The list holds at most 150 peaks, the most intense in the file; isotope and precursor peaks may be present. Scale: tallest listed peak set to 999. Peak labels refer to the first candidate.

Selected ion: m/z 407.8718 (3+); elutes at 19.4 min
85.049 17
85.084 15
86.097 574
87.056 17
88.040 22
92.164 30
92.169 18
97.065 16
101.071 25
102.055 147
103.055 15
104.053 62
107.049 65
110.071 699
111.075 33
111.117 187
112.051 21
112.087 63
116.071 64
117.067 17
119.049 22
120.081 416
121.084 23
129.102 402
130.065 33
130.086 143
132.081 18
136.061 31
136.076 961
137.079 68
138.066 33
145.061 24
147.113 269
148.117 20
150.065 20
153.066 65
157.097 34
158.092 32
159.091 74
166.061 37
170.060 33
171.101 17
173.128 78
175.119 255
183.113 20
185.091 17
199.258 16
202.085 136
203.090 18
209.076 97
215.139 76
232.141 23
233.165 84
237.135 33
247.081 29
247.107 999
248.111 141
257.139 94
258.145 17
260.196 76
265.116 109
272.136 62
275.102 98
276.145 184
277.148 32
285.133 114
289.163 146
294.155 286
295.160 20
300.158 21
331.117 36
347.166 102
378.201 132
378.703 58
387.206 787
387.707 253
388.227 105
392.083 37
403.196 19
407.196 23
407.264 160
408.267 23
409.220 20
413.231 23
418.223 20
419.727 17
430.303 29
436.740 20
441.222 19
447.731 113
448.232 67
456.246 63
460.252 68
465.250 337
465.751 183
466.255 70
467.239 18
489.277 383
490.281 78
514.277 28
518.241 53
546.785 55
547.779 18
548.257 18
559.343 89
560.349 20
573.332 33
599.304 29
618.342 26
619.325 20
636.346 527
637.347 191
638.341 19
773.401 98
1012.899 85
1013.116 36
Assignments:
136.076  immonium Y
387.206  y6²⁺
110.071  immonium H
636.346  y5
120.081  immonium F
129.102  GV-CO internal
489.277  y4
465.250  y8²⁺
294.155  GVH internal
175.119  y1
387.707  y6²⁺ 13C
637.347  y5 13C
465.751  y8²⁺ 13C
102.055  a1
289.163  y2
378.201  y6-H2O²⁺
285.133  HF internal
265.116  a2
388.227  y3
773.401  y6
275.102  b2-H2O
257.139  HF-CO internal
490.281  y4 13C
466.255  y8²⁺ 13C2
137.079  immonium Y 13C
456.246  y8-H2O²⁺
112.087  immonium R-NH3
272.136  y2-NH3
378.703  y6-H2O²⁺ 13C
546.785  y9²⁺
157.097  GV internal
237.135  VH internal
111.075  immonium H 13C
158.092  y1-NH3
121.084  immonium F 13C
436.740  y7²⁺
619.325  y5-NH3
295.160  GVH internal 13C
441.222  GVHF internal
87.056  immonium N
258.145  HF-CO internal 13C
Sequences that fit:
1) EYGVHFTVNR - 0.99
Modifications: none | Elemental formula: C55H80N16O16 | Precursor mass error: -0.2 ppm | Bond coverage: 9 of 9 | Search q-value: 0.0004 | Species: Caulobacter vibrioides | Measured neutral mass: 1220.594 Da | Residues the ladder does not order: none

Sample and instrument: Derived from Caulobacter vibrioides NA1000. Conditions of this sample: strain: NA1000; material: cells; genotype: wild type; time: exponential phase; medium: PYE; extract: SCX fraction, IMAC phosphopeptide enrichment. The proteins were cleaved with trypsin. Spectra were recorded on Q Exactive using HCD fragmentation.